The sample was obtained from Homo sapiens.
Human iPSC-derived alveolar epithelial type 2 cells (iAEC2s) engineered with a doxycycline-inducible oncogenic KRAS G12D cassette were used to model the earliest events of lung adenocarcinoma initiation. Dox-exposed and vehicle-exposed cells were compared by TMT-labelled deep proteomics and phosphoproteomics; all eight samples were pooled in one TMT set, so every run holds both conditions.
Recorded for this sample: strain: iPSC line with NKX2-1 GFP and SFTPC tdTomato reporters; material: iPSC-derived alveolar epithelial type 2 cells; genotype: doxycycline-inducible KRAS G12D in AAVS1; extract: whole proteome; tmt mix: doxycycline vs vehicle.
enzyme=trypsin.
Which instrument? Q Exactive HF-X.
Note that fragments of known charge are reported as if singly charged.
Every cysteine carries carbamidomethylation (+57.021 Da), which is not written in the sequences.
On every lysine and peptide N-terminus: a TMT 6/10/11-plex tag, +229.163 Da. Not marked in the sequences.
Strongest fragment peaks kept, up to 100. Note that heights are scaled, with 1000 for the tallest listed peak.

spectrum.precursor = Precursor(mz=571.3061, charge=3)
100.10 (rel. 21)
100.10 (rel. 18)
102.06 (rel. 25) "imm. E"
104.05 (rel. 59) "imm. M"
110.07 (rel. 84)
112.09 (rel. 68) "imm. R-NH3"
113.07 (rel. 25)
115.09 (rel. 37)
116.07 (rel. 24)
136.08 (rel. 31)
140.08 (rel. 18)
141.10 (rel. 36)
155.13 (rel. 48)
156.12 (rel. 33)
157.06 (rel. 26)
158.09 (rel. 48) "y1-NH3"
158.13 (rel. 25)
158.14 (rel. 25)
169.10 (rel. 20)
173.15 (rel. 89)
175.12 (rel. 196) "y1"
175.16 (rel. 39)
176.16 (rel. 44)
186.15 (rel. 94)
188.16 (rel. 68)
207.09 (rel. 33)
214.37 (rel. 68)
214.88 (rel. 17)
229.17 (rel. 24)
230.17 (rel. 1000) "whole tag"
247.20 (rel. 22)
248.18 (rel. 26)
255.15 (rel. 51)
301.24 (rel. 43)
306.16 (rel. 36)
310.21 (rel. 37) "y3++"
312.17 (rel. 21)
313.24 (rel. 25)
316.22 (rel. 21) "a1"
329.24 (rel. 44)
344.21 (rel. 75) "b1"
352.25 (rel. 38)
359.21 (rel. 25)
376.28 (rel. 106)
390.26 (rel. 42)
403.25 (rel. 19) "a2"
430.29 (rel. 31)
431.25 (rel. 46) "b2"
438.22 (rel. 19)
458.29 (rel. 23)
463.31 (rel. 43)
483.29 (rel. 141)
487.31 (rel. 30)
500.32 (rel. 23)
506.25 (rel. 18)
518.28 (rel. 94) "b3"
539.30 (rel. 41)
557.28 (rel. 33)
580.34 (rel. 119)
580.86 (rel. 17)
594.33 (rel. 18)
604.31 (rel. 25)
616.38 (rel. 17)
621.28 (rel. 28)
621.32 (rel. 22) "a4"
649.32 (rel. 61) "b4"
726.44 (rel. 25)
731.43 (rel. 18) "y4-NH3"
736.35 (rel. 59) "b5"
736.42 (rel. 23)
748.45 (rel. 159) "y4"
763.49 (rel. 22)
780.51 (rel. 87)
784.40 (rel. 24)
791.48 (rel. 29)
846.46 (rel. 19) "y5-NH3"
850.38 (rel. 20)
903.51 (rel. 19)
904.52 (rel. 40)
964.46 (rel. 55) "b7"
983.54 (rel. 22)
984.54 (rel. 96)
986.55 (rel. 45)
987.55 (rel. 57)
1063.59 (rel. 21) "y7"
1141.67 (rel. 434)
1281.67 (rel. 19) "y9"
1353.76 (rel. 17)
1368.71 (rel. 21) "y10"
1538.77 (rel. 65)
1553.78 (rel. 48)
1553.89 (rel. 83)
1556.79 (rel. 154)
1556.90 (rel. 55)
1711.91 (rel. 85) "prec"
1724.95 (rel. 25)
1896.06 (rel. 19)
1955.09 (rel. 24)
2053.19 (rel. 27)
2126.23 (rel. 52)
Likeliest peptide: NSSMSLDEKSR (prob. 99%)
Chemical formula: C64[13C]8H124N18[15N]2O25S | Calculated mass: 1710.8976 Da | Cleavages seen: 8 of 10 | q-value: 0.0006 | Protein: Neuron navigator 2 (NAV2, Q8IVL1) | Position in protein: 1609-1619 | Observed mass: 1710.896 Da